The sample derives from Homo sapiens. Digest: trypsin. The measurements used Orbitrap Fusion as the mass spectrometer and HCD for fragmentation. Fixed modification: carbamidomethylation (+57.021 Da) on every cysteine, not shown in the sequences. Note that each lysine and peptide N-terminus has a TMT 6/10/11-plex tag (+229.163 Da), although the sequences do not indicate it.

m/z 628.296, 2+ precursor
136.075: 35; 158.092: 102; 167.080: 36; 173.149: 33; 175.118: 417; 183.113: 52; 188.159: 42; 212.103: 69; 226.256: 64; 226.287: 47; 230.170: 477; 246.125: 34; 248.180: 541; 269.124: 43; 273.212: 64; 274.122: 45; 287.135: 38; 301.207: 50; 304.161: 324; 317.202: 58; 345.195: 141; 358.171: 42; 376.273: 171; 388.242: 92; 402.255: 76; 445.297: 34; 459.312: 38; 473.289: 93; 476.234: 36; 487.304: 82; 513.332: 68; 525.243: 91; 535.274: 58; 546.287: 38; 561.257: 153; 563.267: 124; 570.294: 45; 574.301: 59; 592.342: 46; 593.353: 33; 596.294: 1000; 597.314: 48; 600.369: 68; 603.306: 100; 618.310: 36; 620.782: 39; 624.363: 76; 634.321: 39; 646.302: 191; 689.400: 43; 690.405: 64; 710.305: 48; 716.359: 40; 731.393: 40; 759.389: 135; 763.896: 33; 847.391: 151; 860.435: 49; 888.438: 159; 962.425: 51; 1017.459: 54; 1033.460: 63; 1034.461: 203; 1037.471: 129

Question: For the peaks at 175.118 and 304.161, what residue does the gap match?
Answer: Subtraction gives 129.043, which matches the residue mass of glutamate (E) (129.043).

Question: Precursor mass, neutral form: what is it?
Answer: It is 1254.577 Da, since (m/z − 1.00728) × 2 gives that value.

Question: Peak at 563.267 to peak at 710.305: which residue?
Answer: With a residue mass of 147.035, methionine (M) with oxidation matches the gap of 147.038.

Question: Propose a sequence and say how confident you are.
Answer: DMSM(ox)LEER
P(correct): 98%

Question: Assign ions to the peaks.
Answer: 158.09 (y1-NH3), 175.12 (y1), 230.17 (whole tag), 287.14 (y2-NH3), 304.16 (y2), 317.20 (a1), 345.20 (b1), 476.23 (b2), 535.27 (a3), 546.29 (y4), 563.27 (b3), 596.29 (prec-CH4SO++), 646.30 (b4-CH4SO), 710.31 (b4), 716.36 (y6-CH4SO), 759.39 (b5-CH4SO), 847.39 (y7-CH4SO)

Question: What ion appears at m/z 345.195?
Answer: The annotation at m/z 345.195 is b1, which stands for the first residue (D), charge 1+.

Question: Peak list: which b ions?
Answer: b1, b2, b3 and b4.

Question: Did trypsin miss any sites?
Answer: There are none.